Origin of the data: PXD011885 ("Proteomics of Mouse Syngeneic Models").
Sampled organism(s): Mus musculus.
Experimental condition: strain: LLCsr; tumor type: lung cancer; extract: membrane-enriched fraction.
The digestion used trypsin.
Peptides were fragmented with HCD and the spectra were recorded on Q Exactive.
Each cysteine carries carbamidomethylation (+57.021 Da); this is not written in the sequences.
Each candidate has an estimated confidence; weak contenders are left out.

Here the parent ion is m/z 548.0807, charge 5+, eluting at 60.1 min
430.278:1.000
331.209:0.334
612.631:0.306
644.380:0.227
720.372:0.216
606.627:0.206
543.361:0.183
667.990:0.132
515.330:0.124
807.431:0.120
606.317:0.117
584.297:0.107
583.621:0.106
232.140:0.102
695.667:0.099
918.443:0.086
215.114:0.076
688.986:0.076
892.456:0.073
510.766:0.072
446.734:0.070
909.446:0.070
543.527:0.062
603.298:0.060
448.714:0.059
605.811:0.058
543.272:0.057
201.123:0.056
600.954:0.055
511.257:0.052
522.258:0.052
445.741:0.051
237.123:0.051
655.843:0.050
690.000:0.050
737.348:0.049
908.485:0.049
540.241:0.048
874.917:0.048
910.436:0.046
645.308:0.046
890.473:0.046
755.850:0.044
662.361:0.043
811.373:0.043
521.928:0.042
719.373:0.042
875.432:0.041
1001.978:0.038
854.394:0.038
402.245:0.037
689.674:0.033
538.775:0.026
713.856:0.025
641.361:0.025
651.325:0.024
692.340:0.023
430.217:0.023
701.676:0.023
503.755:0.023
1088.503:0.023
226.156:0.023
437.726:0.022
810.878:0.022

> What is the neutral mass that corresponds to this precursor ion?
The expression (m/z − 1.00728) × 5 evaluates to 2735.367 Da.

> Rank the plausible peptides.
KPTSNLHNQFTTGHANSPCTIVVGR
Certainty: 99%

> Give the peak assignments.
232.14 (y2+), 331.21 (y3+), 430.28 (y4+), 543.36 (y5+), 655.84 (y12++), 226.16 (b2+), 641.36 (b6+), 892.46 (b8+), 446.73 (b8++), 510.77 (b9++), 584.30 (b10++), 713.86 (b13++), 521.93 (b14+++), 874.92 (b16++), 583.62 (b16+++), 918.44 (b17++), 612.63 (b17+++), 215.11 (y2-NH3+), 543.27 (y10-NH3++), 511.26 (b5-NH3+), 875.43 (b8-NH3+), 437.73 (b8-H2O++), 909.45 (b17-H2O++), 1088.50 (b20-H2O++), 522.26 (b14+++ 13C)

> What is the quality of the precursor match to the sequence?
+4.0 ppm, based on a calculated m/z of 548.0785.

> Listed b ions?
b2, b6, b8, b9, b10, b13, b14, b16 and b17.

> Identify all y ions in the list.
y2, y3, y4, y5 and y12.